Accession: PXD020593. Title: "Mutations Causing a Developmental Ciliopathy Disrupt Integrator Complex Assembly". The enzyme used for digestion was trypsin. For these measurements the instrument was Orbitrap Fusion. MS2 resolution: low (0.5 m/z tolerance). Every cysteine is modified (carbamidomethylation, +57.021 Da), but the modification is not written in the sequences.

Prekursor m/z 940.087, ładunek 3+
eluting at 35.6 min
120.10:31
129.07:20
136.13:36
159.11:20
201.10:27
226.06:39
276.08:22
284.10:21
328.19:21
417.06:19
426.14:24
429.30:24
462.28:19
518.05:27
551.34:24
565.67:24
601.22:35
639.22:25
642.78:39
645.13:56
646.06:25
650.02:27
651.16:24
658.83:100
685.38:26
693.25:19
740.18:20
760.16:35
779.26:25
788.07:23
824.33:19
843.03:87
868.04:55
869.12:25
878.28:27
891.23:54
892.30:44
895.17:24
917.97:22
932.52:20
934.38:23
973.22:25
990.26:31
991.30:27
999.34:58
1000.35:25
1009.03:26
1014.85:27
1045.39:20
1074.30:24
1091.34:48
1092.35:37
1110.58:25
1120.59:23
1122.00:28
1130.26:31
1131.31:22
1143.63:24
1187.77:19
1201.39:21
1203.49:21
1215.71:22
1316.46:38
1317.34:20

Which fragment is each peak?
658.83 = y10(2+); 999.34 = b8; 645.13 = y4; 891.23 = y6; 1091.34 = y8; 642.78 = b11-H2O(2+); 1316.46 = y10; 1092.35 = y8 iso1; 136.13 = imm Y; 760.16 = y5; 601.22 = b10(2+); 120.10 = imm F; 990.26 = y7; 1130.26 = b9; 201.10 = b2; 639.22 = b5; 1000.35 = b8 iso1; 646.06 = y4 iso1; 1074.30 = y8-NH3; 565.67 = b9(2+); 1131.31 = b9 iso1; 1201.39 = b10; 740.18 = b6; 159.11 = imm W; 1317.34 = y10 iso1; 693.25 = y11-H2O(2+)

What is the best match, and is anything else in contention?
LSWHDTQMMATLSPQTVMDYFCR
Certainty: 99%

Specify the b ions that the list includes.
b2, b5, b6, b8, b9 and b10.

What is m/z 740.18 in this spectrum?
Peak m/z 740.18 -> b6: the first 6 residues (LSWHDT), charge 1+.

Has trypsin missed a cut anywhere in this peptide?
Missed sites: 0.